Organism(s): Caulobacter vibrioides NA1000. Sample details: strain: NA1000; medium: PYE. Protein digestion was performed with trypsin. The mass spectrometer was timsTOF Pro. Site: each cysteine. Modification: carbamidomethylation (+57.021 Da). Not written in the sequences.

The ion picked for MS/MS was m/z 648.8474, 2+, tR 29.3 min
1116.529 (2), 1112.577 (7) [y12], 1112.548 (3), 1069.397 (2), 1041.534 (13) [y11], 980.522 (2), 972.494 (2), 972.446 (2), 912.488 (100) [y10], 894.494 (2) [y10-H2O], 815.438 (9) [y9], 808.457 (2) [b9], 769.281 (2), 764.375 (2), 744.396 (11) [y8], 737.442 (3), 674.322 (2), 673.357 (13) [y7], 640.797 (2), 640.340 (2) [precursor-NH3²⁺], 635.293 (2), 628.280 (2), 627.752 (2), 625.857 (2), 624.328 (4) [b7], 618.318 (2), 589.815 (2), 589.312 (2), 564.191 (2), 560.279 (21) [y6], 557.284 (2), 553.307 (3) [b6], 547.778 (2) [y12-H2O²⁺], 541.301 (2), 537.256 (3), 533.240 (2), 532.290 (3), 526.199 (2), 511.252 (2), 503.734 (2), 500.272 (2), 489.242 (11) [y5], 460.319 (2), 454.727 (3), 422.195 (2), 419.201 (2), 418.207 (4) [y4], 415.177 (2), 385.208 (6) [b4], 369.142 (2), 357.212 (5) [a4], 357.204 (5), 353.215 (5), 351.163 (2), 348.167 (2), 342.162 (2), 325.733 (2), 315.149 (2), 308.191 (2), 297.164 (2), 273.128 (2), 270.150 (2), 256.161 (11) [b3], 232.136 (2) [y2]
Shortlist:
  ALAEPAALAAADGR	firm, 99%
Mods: none
Formula: C55H93N17O19
Calculated monoisotopic mass: 1295.6834 Da
Precursor error: -2.4 ppm
Explained intensity: 69%
Backbone bonds with an ion: 10 of 13
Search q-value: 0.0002
Protein match: histidine kinase (cckA, A0A0H3C8Q4)
Position in protein: 88-101
Protein's organism: Caulobacter vibrioides
Cleavage: one end was not made by the enzyme